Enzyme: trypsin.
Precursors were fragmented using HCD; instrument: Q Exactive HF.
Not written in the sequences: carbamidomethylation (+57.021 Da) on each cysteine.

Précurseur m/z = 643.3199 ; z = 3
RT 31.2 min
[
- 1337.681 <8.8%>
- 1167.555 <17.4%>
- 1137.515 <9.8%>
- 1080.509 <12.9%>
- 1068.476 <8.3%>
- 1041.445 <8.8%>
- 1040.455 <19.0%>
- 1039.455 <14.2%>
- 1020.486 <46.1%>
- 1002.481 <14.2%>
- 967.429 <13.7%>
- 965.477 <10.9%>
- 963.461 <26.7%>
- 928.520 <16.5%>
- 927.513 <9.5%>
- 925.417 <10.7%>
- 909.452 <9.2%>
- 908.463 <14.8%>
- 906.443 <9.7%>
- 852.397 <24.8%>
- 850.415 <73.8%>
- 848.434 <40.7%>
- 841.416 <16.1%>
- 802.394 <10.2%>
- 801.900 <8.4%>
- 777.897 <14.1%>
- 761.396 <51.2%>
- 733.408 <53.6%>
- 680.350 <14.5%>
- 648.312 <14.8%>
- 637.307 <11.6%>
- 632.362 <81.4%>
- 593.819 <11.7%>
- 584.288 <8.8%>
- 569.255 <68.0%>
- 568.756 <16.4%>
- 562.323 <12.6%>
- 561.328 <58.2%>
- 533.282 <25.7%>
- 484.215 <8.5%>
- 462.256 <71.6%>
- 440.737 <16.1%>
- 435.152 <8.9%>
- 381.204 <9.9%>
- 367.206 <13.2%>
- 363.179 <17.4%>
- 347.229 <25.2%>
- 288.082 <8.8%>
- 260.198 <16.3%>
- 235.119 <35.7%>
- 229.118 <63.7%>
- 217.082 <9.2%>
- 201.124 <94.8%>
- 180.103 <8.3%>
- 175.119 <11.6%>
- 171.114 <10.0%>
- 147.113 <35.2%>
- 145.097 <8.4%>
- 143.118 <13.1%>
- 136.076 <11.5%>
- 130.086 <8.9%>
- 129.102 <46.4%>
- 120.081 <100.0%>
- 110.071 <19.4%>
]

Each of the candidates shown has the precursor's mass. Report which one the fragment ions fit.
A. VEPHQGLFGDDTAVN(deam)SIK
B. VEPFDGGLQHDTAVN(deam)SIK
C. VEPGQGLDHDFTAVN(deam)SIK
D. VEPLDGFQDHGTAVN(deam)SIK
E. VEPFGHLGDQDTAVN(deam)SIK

Answer: A, VEPHQGLFGDDTAVN(deam)SIK.

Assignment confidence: 0.99
Ions assigned:
* 110.071 = H immonium
* 120.081 = F immonium
* 129.102 = y1-H2O
* 130.086 = y1-NH3
* 143.118 = internal GL-CO
* 147.113 = y1
* 171.114 = internal GL
* 201.124 = a2
* 217.082 = internal DT
* 229.118 = b2
* 235.119 = internal PH
* 260.198 = y2
* 288.082 = internal GDD
* 347.229 = y3
* 363.179 = internal PHQ
* 367.206 = y7++
* 381.204 = b7++
* 435.152 = internal FGDD
* 462.256 = y4
* 533.282 = internal PHQGL
* 561.328 = y5
* 584.288 = y11++
* 632.362 = y6
* 637.307 = p-H2O+++
* 648.312 = b6
* 680.350 = internal PHQGLF
* 733.408 = y7
* 761.396 = b7
* 801.900 = y15++
* 841.416 = y16-H2O++
* 848.434 = y8
* 850.415 = y16++
* 908.463 = b8
* 963.461 = y9
* 965.477 = b9
* 1002.481 = y10-H2O
* 1020.486 = y10
* 1080.509 = b10
* 1167.555 = y11
* 1337.681 = y13